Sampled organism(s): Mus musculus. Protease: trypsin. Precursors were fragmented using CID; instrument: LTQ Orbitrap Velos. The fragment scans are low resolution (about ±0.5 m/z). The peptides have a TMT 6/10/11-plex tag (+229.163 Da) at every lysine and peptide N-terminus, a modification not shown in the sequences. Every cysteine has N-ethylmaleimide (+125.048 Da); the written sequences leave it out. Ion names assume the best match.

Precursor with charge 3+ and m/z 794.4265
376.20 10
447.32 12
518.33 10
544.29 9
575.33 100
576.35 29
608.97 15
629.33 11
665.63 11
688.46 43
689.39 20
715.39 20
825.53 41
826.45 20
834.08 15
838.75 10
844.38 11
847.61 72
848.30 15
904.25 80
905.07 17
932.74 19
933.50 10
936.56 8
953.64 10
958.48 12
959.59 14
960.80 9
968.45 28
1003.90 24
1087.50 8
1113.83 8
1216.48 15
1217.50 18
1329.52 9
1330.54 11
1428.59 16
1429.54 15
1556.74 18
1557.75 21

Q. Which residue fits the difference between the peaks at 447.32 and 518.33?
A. Spacing 71.01 -> alanine (A), residue mass 71.04.

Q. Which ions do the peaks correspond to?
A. 376.20 is y1; 447.32 is y2; 518.33 is y3; 544.29 is b7 2+; 575.33 is y4; 576.35 is y4 iso1; 608.97 is b8 2+; 665.63 is b9 2+; 688.46 is y5; 689.39 is y5 iso1; 715.39 is b4; 825.53 is y6; 826.45 is y6 iso1; 834.08 is y13 2+; 844.38 is b5; 847.61 is b12 2+; 904.25 is b13 2+; 932.74 is b14 2+; 936.56 is y7-NH3; 953.64 is y7; 958.48 is b6; 968.45 is b15 2+; 1003.90 is b16 2+; 1087.50 is b7; 1216.48 is b8; 1329.52 is b9; 1428.59 is b10; 1429.54 is b10 iso1; 1556.74 is b11; 1557.75 is b11 iso1

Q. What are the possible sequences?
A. SCAVENEELVQHLGAAK
Chance of being right: 99%

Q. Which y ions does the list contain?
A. y1, y2, y3, y4, y5, y6, y7 and y13.

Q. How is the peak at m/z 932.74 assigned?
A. m/z 932.74 is assigned as b14 2+, that is, the first 14 residues (SCAVENEELVQHLG), charge 2+.